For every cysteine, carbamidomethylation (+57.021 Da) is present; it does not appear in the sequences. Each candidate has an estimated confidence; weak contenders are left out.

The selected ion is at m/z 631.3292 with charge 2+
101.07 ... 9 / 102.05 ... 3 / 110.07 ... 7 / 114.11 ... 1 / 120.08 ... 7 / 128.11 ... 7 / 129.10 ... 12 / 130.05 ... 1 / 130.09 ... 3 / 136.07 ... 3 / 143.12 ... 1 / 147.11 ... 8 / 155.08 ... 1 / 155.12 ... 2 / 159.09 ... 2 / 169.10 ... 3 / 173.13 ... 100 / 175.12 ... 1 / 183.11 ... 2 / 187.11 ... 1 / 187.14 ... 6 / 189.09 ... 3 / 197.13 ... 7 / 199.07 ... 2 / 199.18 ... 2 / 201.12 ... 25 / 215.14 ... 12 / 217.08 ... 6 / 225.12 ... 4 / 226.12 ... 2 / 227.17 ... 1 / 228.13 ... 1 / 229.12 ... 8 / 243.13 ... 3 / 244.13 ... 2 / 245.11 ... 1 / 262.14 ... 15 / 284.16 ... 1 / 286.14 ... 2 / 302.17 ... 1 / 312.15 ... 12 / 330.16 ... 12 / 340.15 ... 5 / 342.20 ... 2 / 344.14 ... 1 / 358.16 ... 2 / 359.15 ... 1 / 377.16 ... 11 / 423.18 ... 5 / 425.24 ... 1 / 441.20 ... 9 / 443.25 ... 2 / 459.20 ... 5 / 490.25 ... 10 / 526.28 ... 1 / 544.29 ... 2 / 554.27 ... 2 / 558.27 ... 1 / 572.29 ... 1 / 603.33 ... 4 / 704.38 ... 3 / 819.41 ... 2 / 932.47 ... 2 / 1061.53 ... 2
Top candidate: TVELDTLLDDK
Reliability: 99%
Theoretical neutral mass: 1260.6449 Da
Mass error: -0.8 ppm
Intensity explained: 80%
Backbone bonds with an ion: 9 of 10
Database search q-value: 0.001
Precursor neutral mass: 1260.644 Da
Assigned peaks:
101.07 ... 9 = ? / 102.05 ... 3 = immonium E / 110.07 ... 7 = ? / 114.11 ... 1 = ? / 120.08 ... 7 = ? / 128.11 ... 7 = ? / 129.10 ... 12 = y1-H2O+ / 130.05 ... 1 = ? / 130.09 ... 3 = y1-NH3+ / 136.07 ... 3 = ? / 143.12 ... 1 = ? / 147.11 ... 8 = y1+ / 155.08 ... 1 = ? / 155.12 ... 2 = ? / 159.09 ... 2 = ? / 169.10 ... 3 = ? / 173.13 ... 100 = a2+ / 175.12 ... 1 = ? / 183.11 ... 2 = b2-H2O+ / 187.11 ... 1 = ? / 187.14 ... 6 = int TL-CO / 189.09 ... 3 = int DT-CO / 197.13 ... 7 = int TL-H2O / 199.07 ... 2 = int DT-H2O / 199.18 ... 2 = int LL-CO / 201.12 ... 25 = b2+ / 215.14 ... 12 = int TL / 217.08 ... 6 = int DT / 225.12 ... 4 = int EL-H2O / 226.12 ... 2 = ? / 227.17 ... 1 = int LL / 228.13 ... 1 = ? / 229.12 ... 8 = int VE / 243.13 ... 3 = int EL / 244.13 ... 2 = y2-H2O+ / 245.11 ... 1 = y2-NH3+ / 262.14 ... 15 = y2+ / 284.16 ... 1 = ? / 286.14 ... 2 = ? / 302.17 ... 1 = y5++ / 312.15 ... 12 = b3-H2O+ / 330.16 ... 12 = b3+ / 340.15 ... 5 = int ELD-H2O / 342.20 ... 2 = int VEL / 344.14 ... 1 = int LDD / 358.16 ... 2 = int ELD / 359.15 ... 1 = y3-H2O+ / 377.16 ... 11 = y3+ / 423.18 ... 5 = ? / 425.24 ... 1 = b4-H2O+ / 441.20 ... 9 = ? / 443.25 ... 2 = b4+ / 459.20 ... 5 = int ELDT / 490.25 ... 10 = y4+ / 526.28 ... 1 = ? / 544.29 ... 2 = ? / 554.27 ... 2 = ? / 558.27 ... 1 = b5+ / 572.29 ... 1 = y10-NH3++ / 603.33 ... 4 = y5+ / 704.38 ... 3 = y6+ / 819.41 ... 2 = y7+ / 932.47 ... 2 = ? / 1061.53 ... 2 = y9+

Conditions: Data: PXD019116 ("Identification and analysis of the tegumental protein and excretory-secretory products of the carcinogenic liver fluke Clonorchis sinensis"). The study covers Rattus norvegicus and Clonorchis sinensis. Sample details: time: adult stage. Proteins were proteolysed with trypsin. The peptides were measured on LTQ Orbitrap Elite.